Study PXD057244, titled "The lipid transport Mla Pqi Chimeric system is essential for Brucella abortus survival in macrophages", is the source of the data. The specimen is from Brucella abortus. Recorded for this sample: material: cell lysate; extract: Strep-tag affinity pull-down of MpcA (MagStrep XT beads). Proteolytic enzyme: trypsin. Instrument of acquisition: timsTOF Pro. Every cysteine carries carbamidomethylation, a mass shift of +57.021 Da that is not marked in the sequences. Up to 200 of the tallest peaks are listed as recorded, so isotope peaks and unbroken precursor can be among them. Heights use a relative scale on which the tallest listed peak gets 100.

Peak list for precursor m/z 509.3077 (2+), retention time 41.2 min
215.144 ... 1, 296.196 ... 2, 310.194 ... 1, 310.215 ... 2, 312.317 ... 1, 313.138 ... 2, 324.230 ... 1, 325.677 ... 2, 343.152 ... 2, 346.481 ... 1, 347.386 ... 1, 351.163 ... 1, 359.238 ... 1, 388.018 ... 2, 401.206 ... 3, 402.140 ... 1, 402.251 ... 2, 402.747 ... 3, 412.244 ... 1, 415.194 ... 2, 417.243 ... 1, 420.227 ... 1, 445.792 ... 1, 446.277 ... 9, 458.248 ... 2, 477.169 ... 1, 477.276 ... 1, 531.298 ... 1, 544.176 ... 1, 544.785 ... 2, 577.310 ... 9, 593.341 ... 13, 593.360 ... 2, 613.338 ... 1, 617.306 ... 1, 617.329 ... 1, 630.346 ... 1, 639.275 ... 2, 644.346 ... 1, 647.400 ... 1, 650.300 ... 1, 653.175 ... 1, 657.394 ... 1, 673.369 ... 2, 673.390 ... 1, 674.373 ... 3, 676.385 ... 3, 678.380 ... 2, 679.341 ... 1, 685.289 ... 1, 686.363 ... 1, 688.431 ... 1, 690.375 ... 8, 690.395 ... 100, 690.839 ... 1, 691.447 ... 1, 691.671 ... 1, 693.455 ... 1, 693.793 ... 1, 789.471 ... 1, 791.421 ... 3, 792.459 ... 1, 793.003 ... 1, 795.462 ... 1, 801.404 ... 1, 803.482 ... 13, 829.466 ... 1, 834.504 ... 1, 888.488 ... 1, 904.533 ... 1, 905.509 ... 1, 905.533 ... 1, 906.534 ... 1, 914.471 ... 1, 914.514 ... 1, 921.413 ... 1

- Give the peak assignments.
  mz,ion
359.238,y3
446.277,y4
593.341,y5
690.395,y6
803.482,y7
904.533,y8
673.369,y6-NH3
310.215,b3-H2O
905.533,y8 M+1
906.534,y8 M+2

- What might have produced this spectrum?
  LTIPFSAIR [near certain, 99%]

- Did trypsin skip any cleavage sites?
  The peptide contains none.

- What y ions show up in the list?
  y3, y4, y5, y6, y7 and y8.

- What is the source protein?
  Stringent starvation protein B (BruAb1_1399, Q57CA5), residues 94 to 102.